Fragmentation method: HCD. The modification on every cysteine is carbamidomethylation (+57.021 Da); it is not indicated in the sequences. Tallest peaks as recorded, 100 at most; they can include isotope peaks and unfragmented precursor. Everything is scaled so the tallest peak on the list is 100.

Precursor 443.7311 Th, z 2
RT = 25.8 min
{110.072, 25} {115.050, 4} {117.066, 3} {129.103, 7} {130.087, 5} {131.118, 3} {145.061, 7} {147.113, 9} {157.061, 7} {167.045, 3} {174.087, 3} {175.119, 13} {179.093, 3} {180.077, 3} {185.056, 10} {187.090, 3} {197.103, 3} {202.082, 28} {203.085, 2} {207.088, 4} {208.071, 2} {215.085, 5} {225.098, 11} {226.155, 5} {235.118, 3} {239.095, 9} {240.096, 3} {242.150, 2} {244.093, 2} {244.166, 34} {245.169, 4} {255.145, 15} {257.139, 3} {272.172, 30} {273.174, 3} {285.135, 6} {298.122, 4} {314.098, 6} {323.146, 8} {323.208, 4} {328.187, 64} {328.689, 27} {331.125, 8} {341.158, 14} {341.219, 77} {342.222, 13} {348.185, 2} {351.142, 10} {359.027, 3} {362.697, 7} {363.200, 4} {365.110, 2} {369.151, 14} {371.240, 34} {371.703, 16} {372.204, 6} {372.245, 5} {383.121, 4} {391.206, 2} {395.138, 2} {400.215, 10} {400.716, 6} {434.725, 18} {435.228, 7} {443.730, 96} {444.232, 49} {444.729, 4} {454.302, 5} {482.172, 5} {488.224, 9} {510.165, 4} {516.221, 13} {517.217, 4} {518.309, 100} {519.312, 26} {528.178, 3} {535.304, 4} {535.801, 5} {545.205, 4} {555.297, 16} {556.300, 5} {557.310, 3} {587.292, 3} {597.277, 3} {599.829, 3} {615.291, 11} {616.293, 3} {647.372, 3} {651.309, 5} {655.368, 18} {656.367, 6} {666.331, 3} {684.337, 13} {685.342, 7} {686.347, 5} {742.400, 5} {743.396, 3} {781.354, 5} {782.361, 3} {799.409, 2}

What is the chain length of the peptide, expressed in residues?
It contains 8 residues.

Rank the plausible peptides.
SGSHFVPR (firm)

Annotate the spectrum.
mz,ion
175.119,y1 +R
272.172,y2 +P
371.240,y3 +V
518.309,y4 +F
655.368,y5 +H
328.187,y5(2+)
742.400,y6 +S
371.703,y6(2+)
400.215,y7(2+) +G
145.061,b2 +SG
369.151,b4 +SH
516.221,b5 +F
615.291,b6 +V
255.145,y2-NH3
362.697,y6-H2O(2+)
391.206,y7-H2O(2+)
351.142,b4-H2O
597.277,b6-H2O
117.066,a2
341.158,a4
488.224,a5
587.292,a6
434.725,prec-H2O(2+)
443.730,prec(2+)
197.103,int. SH-CO
207.088,int. SH-H2O
225.098,int. SH
257.139,int. HF-CO
285.135,int. HF
110.072,Imm-H
273.174,y2 13C
328.689,y5(2+) 13C
363.200,y6-H2O(2+) 13C
372.204,y6(2+) 13C
372.245,y3 13C
400.716,y7(2+) 13C
435.228,prec-H2O(2+) 13C
444.232,prec(2+) 13C
444.729,prec(2+) 13C2
519.312,y4 13C
616.293,b6 13C
656.367,y5 13C